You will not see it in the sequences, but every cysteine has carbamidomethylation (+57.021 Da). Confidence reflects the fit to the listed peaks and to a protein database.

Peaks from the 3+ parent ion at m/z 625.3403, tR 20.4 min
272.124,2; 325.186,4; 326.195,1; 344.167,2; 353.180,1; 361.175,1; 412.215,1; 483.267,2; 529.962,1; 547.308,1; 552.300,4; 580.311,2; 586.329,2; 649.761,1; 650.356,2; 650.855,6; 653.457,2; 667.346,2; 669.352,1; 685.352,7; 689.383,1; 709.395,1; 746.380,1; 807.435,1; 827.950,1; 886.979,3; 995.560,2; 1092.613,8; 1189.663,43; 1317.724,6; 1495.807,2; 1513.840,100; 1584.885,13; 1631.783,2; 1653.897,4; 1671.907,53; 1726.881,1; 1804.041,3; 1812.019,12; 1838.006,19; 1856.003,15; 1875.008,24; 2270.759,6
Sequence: TTSAPVQPPPAHSLLETK (probable, 90%)
PTMs: none; Elemental formula: C83H136N22O27; Theoretical neutral mass: 1872.9945 Da; Precursor mass error: +2.4 ppm; Explained intensity: 71%; Cleavages seen: 8 of 17; Order not fixed by the main ion series: P5-V6, P10-K18
Fragment assignments:
m/z 995.560: y9
m/z 1092.613: y10
m/z 1189.663: y11
m/z 1317.724: y12
m/z 1513.840: y14
m/z 1584.885: y15
m/z 1671.907: y16
m/z 886.979: y17^2+
m/z 361.175: b4
m/z 685.352: b7
m/z 586.329: y11-18^2+
m/z 650.356: y12-18^2+
m/z 650.855: y12-17^2+
m/z 1495.807: y14-18
m/z 1653.897: y16-18
m/z 827.950: y16-17^2+
m/z 272.124: b3-18
m/z 667.346: b7-18
m/z 325.186: internal-PVQ

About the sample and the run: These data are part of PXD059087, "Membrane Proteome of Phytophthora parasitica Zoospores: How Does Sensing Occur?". In terms of species, the sample is from Phytophthora nicotianae. Conditions of this sample: material: zoospore flagella membrane fraction; time: zoospore stage; medium: V8 liquid medium, then 2% water agar for 7 days, zoospores released in water; extract: membrane-enriched (Mem-PER), SDS-PAGE gel band in-gel tryptic digest. Proteolysis was carried out with trypsin. The mass spectrometer was timsTOF Pro.